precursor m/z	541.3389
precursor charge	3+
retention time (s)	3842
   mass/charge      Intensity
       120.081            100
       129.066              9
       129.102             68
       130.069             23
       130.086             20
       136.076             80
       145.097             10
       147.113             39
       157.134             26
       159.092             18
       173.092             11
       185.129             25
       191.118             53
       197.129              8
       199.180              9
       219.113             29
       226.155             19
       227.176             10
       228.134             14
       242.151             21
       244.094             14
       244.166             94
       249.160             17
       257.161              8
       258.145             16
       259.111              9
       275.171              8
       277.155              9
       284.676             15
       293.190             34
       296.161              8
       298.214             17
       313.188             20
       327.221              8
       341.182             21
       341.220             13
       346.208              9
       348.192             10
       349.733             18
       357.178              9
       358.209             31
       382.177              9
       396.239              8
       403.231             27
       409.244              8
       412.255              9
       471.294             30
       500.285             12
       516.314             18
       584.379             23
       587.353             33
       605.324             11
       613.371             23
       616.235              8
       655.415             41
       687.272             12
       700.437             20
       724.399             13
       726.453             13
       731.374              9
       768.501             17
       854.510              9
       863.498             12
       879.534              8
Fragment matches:
y1 +K: 147.113
y2 +P: 244.166
y3 +N: 358.209
y4 +L: 471.294
y5 +I: 584.379
y6 +A: 655.415
y7 +L: 768.501
b2 2+ +KK: 129.102
b4 +NE: 500.285
b5 +I: 613.371
b6 +L: 726.453
b7 +Q: 854.510
y1-NH3: 130.086
y2-H2O: 226.155
y3-NH3: 341.182
y8-NH3: 879.534
int. LAI: 298.214
int. QLA: 313.188
int. ILN: 341.220
int. NEI: 357.178
int. AILN: 412.255
Peptide: KKNEILQLAILNPK
Reliability: 99%
Formula: C74H132N20O20
Cleavages seen: 11 of 13
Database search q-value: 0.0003
Taxon: Treponema denticola
Order not fixed by the main ion series: N3-E4

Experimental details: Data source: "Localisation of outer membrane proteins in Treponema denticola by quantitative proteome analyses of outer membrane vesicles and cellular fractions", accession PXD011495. This one is from Treponema denticola ATCC 35405. Sample details: strain: ATCC 35405. Proteins were digested with trypsin. Spectra were acquired by HCD fragmentation; the instrument was Q Exactive.